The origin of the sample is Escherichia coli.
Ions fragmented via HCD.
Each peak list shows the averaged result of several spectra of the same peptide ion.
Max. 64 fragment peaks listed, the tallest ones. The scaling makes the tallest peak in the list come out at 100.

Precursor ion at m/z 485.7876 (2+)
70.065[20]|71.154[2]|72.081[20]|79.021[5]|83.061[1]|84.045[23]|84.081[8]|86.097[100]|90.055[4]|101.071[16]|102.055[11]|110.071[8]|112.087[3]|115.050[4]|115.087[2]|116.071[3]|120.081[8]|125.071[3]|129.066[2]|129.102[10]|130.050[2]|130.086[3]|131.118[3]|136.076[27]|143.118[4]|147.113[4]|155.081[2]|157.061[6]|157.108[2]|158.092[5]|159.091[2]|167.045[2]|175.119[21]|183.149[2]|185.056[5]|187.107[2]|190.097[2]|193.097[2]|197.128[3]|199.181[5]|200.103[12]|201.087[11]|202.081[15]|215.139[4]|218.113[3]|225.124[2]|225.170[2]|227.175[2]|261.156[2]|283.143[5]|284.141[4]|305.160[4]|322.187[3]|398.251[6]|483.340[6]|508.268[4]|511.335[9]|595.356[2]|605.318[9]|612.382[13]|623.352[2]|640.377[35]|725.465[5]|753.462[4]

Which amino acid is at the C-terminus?
A, alanine.

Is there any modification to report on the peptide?
No.

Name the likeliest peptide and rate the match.
RLAGLELQA 99%

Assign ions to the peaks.
84.045	immonium E-H2O
86.097	immonium L/I
90.055	y_1
101.071	immonium Q
102.055	immonium E
112.087	immonium R-NH3
200.103	y_2-H2O
201.087	y_2-NH3
218.113	y_2
398.251	b_4
483.340	a_5
511.335	b_5
612.382	a_6
623.352	b_6-NH3
640.377	b_6
725.465	a_7
753.462	b_7

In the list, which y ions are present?
y1 and y2.

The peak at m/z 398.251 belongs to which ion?
The ion at m/z 398.251 is b_4, corresponding to the first 4 residues (RLAG), charge 1+.